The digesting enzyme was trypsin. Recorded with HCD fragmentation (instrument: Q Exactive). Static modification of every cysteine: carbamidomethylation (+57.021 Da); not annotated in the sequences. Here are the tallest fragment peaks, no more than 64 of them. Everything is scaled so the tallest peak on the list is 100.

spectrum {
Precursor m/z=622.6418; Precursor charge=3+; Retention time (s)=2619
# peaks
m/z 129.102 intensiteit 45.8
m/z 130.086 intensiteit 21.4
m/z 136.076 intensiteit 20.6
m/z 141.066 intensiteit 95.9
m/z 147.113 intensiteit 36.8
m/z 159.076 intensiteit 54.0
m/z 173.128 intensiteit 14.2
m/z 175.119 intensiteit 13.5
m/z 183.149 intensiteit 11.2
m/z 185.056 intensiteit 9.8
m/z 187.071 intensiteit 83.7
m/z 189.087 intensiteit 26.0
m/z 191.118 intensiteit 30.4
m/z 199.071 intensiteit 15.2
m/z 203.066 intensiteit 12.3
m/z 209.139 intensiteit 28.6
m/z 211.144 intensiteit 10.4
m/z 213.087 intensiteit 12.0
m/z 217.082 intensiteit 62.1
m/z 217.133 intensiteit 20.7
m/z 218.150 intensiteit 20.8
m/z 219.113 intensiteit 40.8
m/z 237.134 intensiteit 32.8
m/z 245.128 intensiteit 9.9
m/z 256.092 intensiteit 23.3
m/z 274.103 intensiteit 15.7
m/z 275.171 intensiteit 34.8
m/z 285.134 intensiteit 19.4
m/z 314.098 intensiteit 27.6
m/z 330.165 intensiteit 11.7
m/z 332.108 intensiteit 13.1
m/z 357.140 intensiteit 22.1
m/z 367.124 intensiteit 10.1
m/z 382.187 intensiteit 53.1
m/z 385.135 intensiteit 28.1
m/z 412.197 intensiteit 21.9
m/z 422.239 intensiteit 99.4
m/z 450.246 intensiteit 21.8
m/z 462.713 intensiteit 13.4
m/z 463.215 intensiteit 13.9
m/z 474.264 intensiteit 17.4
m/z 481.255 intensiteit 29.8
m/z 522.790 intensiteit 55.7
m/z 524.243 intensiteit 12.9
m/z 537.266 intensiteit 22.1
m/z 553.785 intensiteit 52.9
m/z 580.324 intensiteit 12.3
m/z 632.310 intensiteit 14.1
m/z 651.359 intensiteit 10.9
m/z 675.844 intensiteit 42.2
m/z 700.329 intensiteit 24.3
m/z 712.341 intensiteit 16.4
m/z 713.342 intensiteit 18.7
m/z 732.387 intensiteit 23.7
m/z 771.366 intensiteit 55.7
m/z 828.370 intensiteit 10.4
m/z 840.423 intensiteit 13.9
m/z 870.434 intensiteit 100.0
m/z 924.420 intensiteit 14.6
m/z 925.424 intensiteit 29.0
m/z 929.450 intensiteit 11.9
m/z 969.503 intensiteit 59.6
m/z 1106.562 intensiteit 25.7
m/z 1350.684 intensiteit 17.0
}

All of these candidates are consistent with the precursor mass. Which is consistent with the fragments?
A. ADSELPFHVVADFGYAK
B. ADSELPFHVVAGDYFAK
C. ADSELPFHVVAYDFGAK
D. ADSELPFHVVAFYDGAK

ADSELPFHVVAYDFGAK, choice C. b and y ions matched to peaks: 14 for A, 14 for B, 17 for C and 15 for D.

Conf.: almost certain
Peak identities: y8 = 870.434; y4 = 422.239; b2 = 187.071; int(SE) = 217.082; y9 = 969.503; y7 = 771.366; a2 = 159.076; int(PFH) = 382.187; y10 2+ = 553.785; y1-H2O = 129.102; y12 2+ = 675.844; y1 = 147.113; y3 = 275.171; int(HV) = 237.134; int(PFHV) = 481.255; int(HV-CO) = 209.139; b4-H2O = 385.135; int(DSE-H2O) = 314.098; int(SE-CO) = 189.087; y10 = 1106.562; y6 = 700.329; y13 2+ = 732.387; b3-H2O = 256.092; y5 = 537.266; y1-NH3 = 130.086; y2 = 218.150; int(PF-CO) = 217.133; imm(Y) = 136.076; int(FH) = 285.134; y12 = 1350.684; b3 = 274.103; int(SE-H2O) = 199.071; y15 2+ = 840.423; int(DSE) = 332.108; int(PFHVV) = 580.324; int(DS) = 203.066; int(SEL) = 330.165; int(LP-CO) = 183.149; int(PFHVVA) = 651.359; int(LP) = 211.144; int(PF) = 245.128; int(DS-H2O) = 185.056